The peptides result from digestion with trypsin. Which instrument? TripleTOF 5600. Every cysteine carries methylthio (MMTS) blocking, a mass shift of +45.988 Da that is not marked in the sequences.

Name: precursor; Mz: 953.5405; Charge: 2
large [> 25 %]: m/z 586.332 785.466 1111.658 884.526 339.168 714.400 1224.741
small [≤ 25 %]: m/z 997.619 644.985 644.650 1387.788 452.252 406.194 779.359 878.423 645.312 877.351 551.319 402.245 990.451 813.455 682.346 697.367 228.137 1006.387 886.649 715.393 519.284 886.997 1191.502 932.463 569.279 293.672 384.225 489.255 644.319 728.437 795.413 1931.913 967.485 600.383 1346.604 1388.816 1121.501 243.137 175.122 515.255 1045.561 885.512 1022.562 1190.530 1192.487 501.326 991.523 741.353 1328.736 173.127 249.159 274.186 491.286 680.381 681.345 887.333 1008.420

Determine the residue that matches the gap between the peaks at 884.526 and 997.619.
Subtraction gives 113.093, which matches the residue mass of leucine or isoleucine (L/I) (113.084).

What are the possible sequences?
LEYLYLNLVGQVVQVR, probability 0.99

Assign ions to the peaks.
{"y1": 175.122, "y2": 274.186, "y3": 402.245, "y4": 501.326, "y5": 600.383, "y6": 728.437, "y7": 785.466, "y8": 884.526, "y9": 997.619, "y10": 1111.658, "y11": 1224.741, "y12": 1387.788, "b2": 243.137, "b3": 406.194, "b4": 519.284, "b5": 682.346, "b6": 795.413, "b8": 1022.562, "a4": 491.286, "NLVG internal": 384.225}

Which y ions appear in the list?
y1, y2, y3, y4, y5, y6, y7, y8, y9, y10, y11 and y12.